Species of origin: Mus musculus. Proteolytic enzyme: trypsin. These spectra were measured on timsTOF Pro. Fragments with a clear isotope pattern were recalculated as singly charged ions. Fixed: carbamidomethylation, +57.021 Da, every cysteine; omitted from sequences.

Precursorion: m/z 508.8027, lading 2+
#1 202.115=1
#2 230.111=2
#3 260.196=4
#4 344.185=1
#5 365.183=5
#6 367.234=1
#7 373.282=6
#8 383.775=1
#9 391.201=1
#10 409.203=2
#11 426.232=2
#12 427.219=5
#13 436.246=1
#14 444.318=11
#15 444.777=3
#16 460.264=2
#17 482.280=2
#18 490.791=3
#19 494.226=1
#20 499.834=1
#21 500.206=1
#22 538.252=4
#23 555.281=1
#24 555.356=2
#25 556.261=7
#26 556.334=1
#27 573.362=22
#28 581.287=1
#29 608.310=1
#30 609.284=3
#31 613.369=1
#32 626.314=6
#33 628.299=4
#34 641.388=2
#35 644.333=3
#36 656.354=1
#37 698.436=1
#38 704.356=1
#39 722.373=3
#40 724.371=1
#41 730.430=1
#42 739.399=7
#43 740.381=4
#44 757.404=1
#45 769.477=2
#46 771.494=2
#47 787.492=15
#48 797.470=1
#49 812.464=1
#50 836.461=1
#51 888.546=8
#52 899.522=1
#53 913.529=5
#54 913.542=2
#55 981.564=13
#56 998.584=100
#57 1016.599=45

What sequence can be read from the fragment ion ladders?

In neutral form, the 2+ precursor at m/z 508.8027 has a mass of 1015.591 Da.

y ladder, read from the C-terminal end, beginning with water plus a proton (19.018):
y2 260.196: +241.178 = perhaps K + L/I (order unknown)
y3 373.282: +113.086 = L/I
y4 444.318: +71.036 = A
y5 573.362: +129.044 = E
y 787.492: +214.130 = perhaps L/I + T (order unknown)
y 888.546: +101.054 = T
The last y ion falls 128.05 short of MH+, which corresponds to Q

The b series goes from the N-terminus, and its starting value is a proton (1.007):
b2 230.111: +229.104 = perhaps Q + T (order unknown)
b 644.333: +414.222 = a gap of unknown composition
b 757.404: +113.071 = L/I
Step from the last b ion to MH+ less water: 241.18 = perhaps K + L/I (order unknown)

That gives QT[214.130 Da]EAL[241.178 Da]; these steps do not settle the rest. Read L as L or I.

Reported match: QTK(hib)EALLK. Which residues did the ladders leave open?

214.130 Da is K(hib), whose residues add up to 214.132.
241.178 Da is LK, whose residues add up to 241.179.
Whole peptide: calculated 1015.591 Da, measured 1015.591.

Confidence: high
Labelled peaks:
y2	260.196
y3	373.282
y4	444.318
y5	573.362
y6	787.492
y7	888.546
y7^2	444.777
b2	230.111
b5	644.333
b6	757.404
y5-18	555.356
y5-17	556.334
y6-18	769.477
b3-18	426.232
b3-17	427.219
b4-18	555.281
b4-17	556.261
b5-18	626.314
b6-18	739.399
b6-17	740.381
a2	202.115
p	1016.599